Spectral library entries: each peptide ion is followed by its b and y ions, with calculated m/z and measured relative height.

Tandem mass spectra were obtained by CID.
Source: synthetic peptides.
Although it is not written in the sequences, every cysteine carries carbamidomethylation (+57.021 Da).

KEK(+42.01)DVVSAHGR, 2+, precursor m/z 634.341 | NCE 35
232.140|500 y2
258.145|200 b2
313.672|100 y6(2+)
369.199|800 y3
414.727|200 b7(2+)
428.250|700 b3
440.236|900 y4
505.773|1000 y9(2+)
527.268|3401 y5
543.277|2100 b4
570.294|2500 y10(2+)
626.337|10000 y6
642.346|500 b5
725.405|3000 y7
741.414|1100 b6
828.446|300 b7
840.432|2400 y8
899.483|400 b8
1010.538|2100 y9
1036.542|600 b9
1093.564|300 b10
1139.580|1500 y10

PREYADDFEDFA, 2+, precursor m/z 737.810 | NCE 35
237.123|400 y2
254.161|200 b2
352.150|200 y3
383.204|100 b3
481.193|200 y4
497.717|300 b8(2+)
546.267|500 b4
562.238|700 b9(2+)
617.304|700 b5
619.752|10000 b10(2+)
628.261|600 y5
693.286|3601 b11(2+)
732.331|400 b6
847.358|1700 b7
994.427|1200 b8
1123.469|1899 b9
1221.458|200 y10
1238.496|2900 b10

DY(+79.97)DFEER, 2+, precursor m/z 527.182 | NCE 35
175.119|900 y1
304.162|3601 y2
348.153|200 y5(2+)
359.064|3899 b2
433.204|4199 y3
469.668|500 y6(2+)
474.091|10000 b3
580.273|2600 y4
621.159|1000 b4
695.299|7202 y5
750.202|1500 b5
879.244|600 b6
938.329|200 y6

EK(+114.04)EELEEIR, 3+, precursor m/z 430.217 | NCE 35
175.119|1500 y1
209.126|200 y3(2+)
273.648|2300 y4(2+)
288.203|1801 y2
315.640|200 b4(2+)
330.190|2900 y5(2+)
372.188|1600 b2
394.711|200 y6(2+)
417.246|6602 y3
436.703|100 b6(2+)
501.230|700 b3
546.288|10000 y4
557.767|100 b8(2+)
630.273|400 b4
659.372|500 y5
743.357|400 b5

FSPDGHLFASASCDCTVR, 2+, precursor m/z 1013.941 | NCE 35
332.160|562 b3
375.235|225 y3
486.732|225 b9(2+)
504.209|225 b5
535.266|1236 y4
609.283|337 b12(2+)
637.269|450 y11(2+)
641.268|1011 b6
650.293|562 y5
689.298|337 b13(2+)
746.812|225 b14(2+)
754.352|3259 b7
762.340|225 y13(2+)
790.851|1798 y14(2+)
810.323|1011 y6
826.827|337 b15(2+)
848.364|562 y15(2+)
877.351|562 b16(2+)
897.355|10000 y7
901.420|1798 b8
926.885|899 b17(2+)
940.407|1236 y17(2+)
968.392|2023 y8
972.457|5957 b9
1055.424|4607 y9
1059.489|674 b10
1126.462|4158 y10
1130.526|1124 b11
1217.559|337 b12
1273.530|7305 y11
1377.589|337 b13
1386.614|3596 y12
1492.616|1011 b14
1523.673|337 y13
1580.694|1124 y14
1652.647|112 b15
1695.721|337 y15
1792.774|225 y16
1852.763|337 b17
1879.806|225 y17

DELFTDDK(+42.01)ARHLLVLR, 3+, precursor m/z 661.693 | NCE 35
245.077|1899 b2
358.161|1200 b3
387.271|100 y3
453.803|300 y7(2+)
489.322|100 y8(2+)
500.355|400 y4
505.229|300 b4
574.375|1300 y9(2+)
606.277|200 b5
613.440|200 y5
617.291|500 b10(2+)
631.888|1801 y10(2+)
685.820|300 b11(2+)
689.402|1500 y11(2+)
721.304|200 b6
739.926|6802 y12(2+)
742.362|400 b12(2+)
750.498|200 y6
798.904|100 b13(2+)
813.460|10000 y13(2+)
836.331|300 b7
870.002|4500 y14(2+)
904.981|100 b15(2+)

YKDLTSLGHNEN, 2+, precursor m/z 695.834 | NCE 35
262.103|200 y2
292.166|1100 b2
342.159|200 y6(2+)
376.146|600 y3
385.675|300 y7(2+)
407.193|1000 b3
436.199|100 y8(2+)
508.264|700 b9(2+)
513.205|1200 y4
520.277|1100 b4
550.254|400 y10(2+)
565.285|1700 b10(2+)
570.227|4099 y5
614.302|2400 y11(2+)
621.324|3501 b5
629.807|10000 b11(2+)
683.311|5898 y6
708.356|600 b6
770.343|4299 y7
821.440|4800 b7
871.390|4700 y8
878.462|2100 b8
984.474|1400 y9
1015.521|1600 b9
1099.501|4199 y10
1129.564|900 b10
1258.606|100 b11